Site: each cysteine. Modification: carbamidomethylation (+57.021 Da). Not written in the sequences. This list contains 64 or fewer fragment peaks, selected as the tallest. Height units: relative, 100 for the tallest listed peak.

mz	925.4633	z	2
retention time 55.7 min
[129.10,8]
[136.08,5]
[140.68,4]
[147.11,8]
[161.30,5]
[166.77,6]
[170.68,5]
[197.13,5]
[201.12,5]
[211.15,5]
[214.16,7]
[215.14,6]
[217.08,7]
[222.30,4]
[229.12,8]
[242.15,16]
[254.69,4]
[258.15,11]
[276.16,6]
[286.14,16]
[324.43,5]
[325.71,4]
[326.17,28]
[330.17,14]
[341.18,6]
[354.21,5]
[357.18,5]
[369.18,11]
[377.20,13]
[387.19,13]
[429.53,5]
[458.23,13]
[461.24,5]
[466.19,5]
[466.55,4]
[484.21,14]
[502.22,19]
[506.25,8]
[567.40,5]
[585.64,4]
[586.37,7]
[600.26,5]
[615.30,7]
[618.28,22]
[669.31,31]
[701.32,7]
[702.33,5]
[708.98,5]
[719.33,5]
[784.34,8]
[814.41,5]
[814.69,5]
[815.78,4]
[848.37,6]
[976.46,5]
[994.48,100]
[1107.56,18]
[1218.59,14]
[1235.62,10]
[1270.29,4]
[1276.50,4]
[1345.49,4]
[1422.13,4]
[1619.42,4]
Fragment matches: 147.11 y1 +K, 276.16 y2 +E, 377.20 y3 +T, 506.25 y4 +E, 669.31 y5 +Y, 784.34 y6 +D, 994.48 y8 +PL, 1107.56 y9 +I, 1235.62 y10 +Q, 286.14 b3 +GDI, 387.19 b4 +T, 502.22 b5 +D, 615.30 b6 +I, 129.10 y1-H2O, 976.46 y8-H2O, 1218.59 y10-NH3, 369.18 b4-H2O, 484.21 b5-H2O, 258.15 a3, 197.13 internal IT-H2O, 201.12 internal DI-CO, 211.15 internal IP, 214.16 internal IQ-CO, 215.14 internal IT, 217.08 internal TD, 229.12 internal DI, 242.15 internal IQ, 326.17 internal PLD, 330.17 internal DIT, 357.18 internal DIQ, 458.23 internal TDIQ, 618.28 internal PLDYE, 136.08 Imm-Y
Possible peptides: {"GDITDIQIPLDYETEK": "99%"}
Chemical formula: C81H128N18O31
Calculated mass: 1848.8993 Da
Cleavages seen: 12 of 15
From protein: Peptidyl-prolyl cis-trans isomerase E (PPIE, Q9UNP9)
Species: Homo sapiens
Observed mass: 1848.912 Da

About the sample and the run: Sample origin: Homo sapiens. The sample: clinical group: histologically normal; time: adult; material: liver; extract: basic reversed-phase peptide fractionation; method: basic reversed-phase fractionation, LTQ Orbitrap Velos; fraction: 01. Peptides were fragmented with HCD.